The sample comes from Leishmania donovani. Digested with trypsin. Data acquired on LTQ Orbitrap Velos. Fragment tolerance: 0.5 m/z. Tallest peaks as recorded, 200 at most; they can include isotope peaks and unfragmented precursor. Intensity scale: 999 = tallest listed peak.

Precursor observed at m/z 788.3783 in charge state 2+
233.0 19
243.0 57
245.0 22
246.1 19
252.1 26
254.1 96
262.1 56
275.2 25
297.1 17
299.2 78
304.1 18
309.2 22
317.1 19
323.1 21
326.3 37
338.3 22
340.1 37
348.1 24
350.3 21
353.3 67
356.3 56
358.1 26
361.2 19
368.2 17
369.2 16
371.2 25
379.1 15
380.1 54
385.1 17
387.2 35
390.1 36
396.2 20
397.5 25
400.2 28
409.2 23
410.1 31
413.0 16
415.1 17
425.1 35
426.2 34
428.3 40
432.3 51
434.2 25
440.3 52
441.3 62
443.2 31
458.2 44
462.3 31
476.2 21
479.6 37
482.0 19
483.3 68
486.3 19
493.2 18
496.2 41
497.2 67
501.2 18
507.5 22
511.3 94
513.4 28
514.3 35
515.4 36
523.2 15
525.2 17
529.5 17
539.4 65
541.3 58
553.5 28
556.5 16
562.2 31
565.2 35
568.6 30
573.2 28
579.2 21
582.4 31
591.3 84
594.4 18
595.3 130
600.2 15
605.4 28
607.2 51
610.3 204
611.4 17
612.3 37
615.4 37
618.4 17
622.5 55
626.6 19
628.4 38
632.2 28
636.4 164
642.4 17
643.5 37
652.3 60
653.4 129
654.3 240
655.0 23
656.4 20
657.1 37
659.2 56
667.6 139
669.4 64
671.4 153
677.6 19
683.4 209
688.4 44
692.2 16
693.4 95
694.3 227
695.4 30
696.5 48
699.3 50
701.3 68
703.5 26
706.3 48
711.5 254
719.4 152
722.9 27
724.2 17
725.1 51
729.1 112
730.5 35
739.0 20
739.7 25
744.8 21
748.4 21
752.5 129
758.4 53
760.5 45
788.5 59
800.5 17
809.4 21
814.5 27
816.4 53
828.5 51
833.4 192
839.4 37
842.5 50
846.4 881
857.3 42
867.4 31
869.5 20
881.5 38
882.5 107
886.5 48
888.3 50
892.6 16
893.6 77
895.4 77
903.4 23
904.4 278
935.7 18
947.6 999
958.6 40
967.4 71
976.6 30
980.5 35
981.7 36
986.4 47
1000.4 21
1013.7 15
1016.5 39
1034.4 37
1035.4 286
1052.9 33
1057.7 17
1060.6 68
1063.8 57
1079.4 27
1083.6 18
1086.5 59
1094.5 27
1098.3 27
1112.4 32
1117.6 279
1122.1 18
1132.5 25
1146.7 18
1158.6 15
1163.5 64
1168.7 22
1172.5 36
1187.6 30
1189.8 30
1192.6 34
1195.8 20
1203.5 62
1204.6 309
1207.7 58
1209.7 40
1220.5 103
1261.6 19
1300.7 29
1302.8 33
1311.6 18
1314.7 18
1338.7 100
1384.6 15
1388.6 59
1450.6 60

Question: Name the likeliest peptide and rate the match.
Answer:
* ELLGQMANQEAESR, probability 99%

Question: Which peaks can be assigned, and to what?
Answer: 262.1 [y2], 338.3 [b3-H2O], 356.3 [b3], 462.3 [y4], 541.3 [b5], 591.3 [y5], 654.3 [b6-H2O], 667.6 [y12 2+], 719.4 [y6], 816.4 [y7-NH3], 833.4 [y7], 839.4 [b8-H2O], 857.3 [b8], 904.4 [y8], 967.4 [b9-H2O], 1035.4 [y9], 1163.5 [y10], 1203.5 [y11-NH3], 1220.5 [y11]

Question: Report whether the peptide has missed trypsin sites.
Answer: Count: 0.

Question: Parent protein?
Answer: Double-stranded DNA-binding domain containing protein, putative (CGC20_13130, A0A3S7X1M4), residues 86 to 99.

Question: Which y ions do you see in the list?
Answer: y2, y4, y5, y6, y7, y8, y9, y10, y11 and y12.

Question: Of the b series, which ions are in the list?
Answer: b3, b5 and b8.